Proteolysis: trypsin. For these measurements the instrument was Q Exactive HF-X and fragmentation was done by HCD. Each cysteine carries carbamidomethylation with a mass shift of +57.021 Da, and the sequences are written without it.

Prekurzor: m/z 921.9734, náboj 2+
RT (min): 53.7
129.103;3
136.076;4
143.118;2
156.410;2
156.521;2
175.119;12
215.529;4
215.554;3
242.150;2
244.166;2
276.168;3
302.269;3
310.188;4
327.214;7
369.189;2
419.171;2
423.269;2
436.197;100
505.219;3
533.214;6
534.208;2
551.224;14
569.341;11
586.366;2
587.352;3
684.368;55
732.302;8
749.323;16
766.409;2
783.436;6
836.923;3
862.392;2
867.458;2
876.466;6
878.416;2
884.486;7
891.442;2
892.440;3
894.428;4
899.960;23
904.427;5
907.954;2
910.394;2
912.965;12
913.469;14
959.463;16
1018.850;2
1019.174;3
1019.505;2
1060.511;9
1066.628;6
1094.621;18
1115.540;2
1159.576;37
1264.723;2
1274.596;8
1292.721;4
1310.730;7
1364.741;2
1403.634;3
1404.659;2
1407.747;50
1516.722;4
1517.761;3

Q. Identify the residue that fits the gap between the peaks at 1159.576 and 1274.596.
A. It works out to 115.020, which fits aspartate (D) (residue mass 115.027).

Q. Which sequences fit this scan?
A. IGRIEDVTPIPTDCTR (confidence 0.99)

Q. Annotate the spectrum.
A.
ion	m/z
a2	143.118
y1	175.119
y2	276.168
b3-NH3	310.188
b3	327.214
y3-NH3	419.171
b4-NH3	423.269
y3	436.197
y4-H2O	533.214
y4	551.224
b5	569.341
b6	684.368
y6-NH3	732.302
y6	749.323
b7-NH3	766.409
b7	783.436
y14++	836.923
b8-NH3	867.458
b8	884.486
precursor-H2O++	912.965
precursor-H2O++ M+1	913.469
y8	959.463
y9	1060.511
a10	1066.628
b10	1094.621
y10	1159.576
a12	1264.723
y11	1274.596
b12	1292.721
b13	1407.747
y13	1516.722

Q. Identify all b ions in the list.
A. b3, b5, b6, b7, b8, b10, b12 and b13.

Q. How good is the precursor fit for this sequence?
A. The theoretical value, m/z 921.9726, yields a relative error of +0.9 ppm.

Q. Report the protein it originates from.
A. 40S ribosomal protein S14 (Esi_0035_0030, D7FYS4), residues 126 to 141.

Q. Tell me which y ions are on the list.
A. y1, y2, y3, y4, y6, y8, y9, y10, y11, y13 and y14.